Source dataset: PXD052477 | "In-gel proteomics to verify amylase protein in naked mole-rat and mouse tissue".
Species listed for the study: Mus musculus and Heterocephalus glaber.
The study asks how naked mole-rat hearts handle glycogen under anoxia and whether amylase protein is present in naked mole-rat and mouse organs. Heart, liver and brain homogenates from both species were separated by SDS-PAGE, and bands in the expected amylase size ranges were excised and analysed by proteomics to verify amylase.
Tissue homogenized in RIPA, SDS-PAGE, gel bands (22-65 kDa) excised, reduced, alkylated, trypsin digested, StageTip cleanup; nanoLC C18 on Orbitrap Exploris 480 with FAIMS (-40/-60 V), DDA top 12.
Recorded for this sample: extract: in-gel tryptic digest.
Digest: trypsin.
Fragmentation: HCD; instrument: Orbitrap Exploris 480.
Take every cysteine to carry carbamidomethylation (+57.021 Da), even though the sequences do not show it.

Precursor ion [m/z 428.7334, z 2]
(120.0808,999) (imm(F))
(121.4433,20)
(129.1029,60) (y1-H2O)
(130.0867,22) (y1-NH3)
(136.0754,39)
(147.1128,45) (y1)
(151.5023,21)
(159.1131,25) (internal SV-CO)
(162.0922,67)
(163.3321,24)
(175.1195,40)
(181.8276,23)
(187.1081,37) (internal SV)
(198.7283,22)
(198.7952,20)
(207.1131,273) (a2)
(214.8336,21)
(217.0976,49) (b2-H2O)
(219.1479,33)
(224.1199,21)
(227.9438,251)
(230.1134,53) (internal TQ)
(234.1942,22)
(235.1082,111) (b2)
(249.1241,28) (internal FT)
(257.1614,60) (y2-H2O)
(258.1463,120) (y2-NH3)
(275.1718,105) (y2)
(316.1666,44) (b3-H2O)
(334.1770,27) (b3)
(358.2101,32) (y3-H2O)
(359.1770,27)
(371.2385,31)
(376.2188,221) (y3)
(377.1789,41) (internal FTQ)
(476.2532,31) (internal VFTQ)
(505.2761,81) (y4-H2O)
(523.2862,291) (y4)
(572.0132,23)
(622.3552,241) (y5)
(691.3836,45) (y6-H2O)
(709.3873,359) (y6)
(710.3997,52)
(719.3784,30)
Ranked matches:
* FSVFTQK (confidence 0.99)
Elemental formula: C41H61N9O11
Monoisotopic mass: 855.4491 Da
Precursor error: +3.7 ppm
Share of listed intensity explained: 81%
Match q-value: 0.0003